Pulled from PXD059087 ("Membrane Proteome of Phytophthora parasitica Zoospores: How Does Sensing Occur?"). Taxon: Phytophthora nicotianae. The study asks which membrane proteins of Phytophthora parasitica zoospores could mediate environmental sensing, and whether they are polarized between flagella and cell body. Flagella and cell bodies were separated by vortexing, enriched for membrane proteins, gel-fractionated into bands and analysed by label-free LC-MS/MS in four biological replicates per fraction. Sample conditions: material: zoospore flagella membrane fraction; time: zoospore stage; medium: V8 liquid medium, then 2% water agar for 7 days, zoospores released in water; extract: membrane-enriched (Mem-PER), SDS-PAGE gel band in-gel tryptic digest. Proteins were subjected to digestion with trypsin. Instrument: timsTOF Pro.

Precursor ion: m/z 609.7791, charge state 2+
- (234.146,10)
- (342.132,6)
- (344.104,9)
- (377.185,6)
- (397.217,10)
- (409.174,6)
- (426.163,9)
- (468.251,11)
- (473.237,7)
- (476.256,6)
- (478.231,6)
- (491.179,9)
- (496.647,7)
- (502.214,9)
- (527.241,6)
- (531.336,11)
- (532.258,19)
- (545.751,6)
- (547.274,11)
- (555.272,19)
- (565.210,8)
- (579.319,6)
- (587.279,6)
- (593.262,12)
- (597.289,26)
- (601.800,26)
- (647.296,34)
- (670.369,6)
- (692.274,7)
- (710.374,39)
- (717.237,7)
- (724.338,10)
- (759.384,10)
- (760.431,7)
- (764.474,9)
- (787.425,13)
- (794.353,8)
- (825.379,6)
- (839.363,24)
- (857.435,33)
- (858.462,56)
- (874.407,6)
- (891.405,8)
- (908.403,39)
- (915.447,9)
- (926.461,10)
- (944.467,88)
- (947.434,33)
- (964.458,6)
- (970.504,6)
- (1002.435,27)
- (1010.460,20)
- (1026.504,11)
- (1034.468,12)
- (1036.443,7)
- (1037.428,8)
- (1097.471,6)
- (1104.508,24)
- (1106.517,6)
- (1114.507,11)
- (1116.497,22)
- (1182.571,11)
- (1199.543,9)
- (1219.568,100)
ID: NC[+57.0215]SFLEAYSK
Assignment confidence: 0.99
PTMs: carbamidomethylation on C2; Precursor mass error: +4.1 ppm; Share of listed intensity explained: 26%; Neutral mass: 1217.544 Da
Assignments: 944.467 (y8), 710.374 (y6), 857.435 (y7), 597.289 (y5), 1104.508 (y9), 468.251 (y4), 234.146 (y2), 926.461 (y8-H2O), 491.179 (b4-H2O), 344.104 (b3-H2O)